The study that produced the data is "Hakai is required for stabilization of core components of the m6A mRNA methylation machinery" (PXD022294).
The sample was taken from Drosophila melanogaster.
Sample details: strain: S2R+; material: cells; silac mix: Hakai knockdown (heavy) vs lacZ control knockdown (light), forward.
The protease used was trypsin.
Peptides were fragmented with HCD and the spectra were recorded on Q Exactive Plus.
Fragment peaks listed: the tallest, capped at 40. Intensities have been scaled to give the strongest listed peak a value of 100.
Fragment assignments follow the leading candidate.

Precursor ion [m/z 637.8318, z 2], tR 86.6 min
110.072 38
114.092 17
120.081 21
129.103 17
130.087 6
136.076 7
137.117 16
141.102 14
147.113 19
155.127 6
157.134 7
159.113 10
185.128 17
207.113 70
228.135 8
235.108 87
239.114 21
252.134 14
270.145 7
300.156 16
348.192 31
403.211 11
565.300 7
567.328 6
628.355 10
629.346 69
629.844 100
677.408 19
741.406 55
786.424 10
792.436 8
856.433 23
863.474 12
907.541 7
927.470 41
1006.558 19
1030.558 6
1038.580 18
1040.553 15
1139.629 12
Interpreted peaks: 155.127 is y1 +K[Label:13C(6)15N(2)]; 403.211 is y3 +TM[Oxidation]; 741.406 is y6 +PLQ; 856.433 is y7 +D; 927.470 is y8 +A; 1040.553 is y9 +I; 235.108 is b2 +SF; 348.192 is b3 +I; 137.117 is y1-H2O; 677.408 is y6-CH4SO; 792.436 is y7-CH4SO; 863.474 is y8-CH4SO; 207.113 is a2; 157.134 is internal IA-CO; 185.128 is internal IA; 300.156 is internal IAD; 120.081 is immonium F
Likeliest peptide: SFIADPLQTM[Oxidation]K[Label:13C(6)15N(2)] (prob. 0.99)
Elemental formula: C50[13C]6H91N11[15N]2O18S | Share of listed intensity explained: 51% | Bond coverage: 6 of 10 | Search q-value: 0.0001 | From protein: RE66761p (Tom70, Q8MT29) | Protein positions: 239-249 | Taxon: Drosophila melanogaster | Measured neutral mass: 1273.649 Da